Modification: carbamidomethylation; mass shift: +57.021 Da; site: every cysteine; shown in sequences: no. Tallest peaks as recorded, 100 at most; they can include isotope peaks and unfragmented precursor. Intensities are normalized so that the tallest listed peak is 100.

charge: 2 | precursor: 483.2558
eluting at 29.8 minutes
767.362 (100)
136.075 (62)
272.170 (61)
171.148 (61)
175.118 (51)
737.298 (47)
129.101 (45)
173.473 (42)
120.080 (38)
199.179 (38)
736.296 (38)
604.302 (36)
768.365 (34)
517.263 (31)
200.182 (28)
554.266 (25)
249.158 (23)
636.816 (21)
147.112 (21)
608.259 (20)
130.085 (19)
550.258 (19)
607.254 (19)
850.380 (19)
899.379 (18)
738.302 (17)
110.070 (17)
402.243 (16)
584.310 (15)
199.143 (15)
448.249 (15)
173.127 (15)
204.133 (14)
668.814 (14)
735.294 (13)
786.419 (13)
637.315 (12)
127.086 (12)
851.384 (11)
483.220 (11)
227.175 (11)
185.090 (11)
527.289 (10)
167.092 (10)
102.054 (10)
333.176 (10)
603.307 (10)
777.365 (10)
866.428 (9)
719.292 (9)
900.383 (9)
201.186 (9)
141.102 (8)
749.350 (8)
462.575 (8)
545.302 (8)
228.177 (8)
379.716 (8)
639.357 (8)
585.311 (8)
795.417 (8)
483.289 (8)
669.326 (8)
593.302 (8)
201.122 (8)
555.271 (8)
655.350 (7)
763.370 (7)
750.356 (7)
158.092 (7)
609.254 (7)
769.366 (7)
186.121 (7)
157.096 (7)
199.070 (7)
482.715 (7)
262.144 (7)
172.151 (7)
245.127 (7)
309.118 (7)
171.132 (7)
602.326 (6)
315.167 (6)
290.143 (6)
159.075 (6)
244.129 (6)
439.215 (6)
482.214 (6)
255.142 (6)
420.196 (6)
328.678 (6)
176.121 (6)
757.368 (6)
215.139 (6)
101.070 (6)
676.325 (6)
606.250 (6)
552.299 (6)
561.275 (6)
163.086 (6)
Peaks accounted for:
mz,ion
175.118,y(1) +R
402.243,y(3) +VQ
517.263,y(4) +D
604.302,y(5) +S
767.362,y(6) +Y
866.428,y(7) +V
199.143,b(2) +VV
158.092,y(1)-NH3
749.350,y(6)-H2O
171.148,a(2)
101.070,immonium Q
136.075,immonium Y
172.151,a(2) isotope
176.121,y(1) isotope
750.356,y(6)-H2O isotope
768.365,y(6) isotope
769.366,y(6) 2nd isotope
Candidates, best first:
1. VVYSDVQR (99%)
PTMs: none
Monoisotopic mass: 964.4978 Da
Share of listed intensity explained: 30%
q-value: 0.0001
Precursor neutral mass: 964.497 Da
Order not fixed by the main ion series: V6-Q7
Probably co-isolated: LSNRPAFM[+15.9949]PSEGK [z=3] - y(1) 147.112, b(2) 201.122, y(2) 204.133, b(3) 315.167, y(3) 333.176, b(6) 639.357, b(7) 786.419

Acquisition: Organism: Labeo rohita. Experimental condition: material: intestine tissue; treatment: vehicle (PBS injection); time: 48 hours post infection. The digest was prepared with trypsin. Spectra from Orbitrap Fusion, fragmentation method HCD.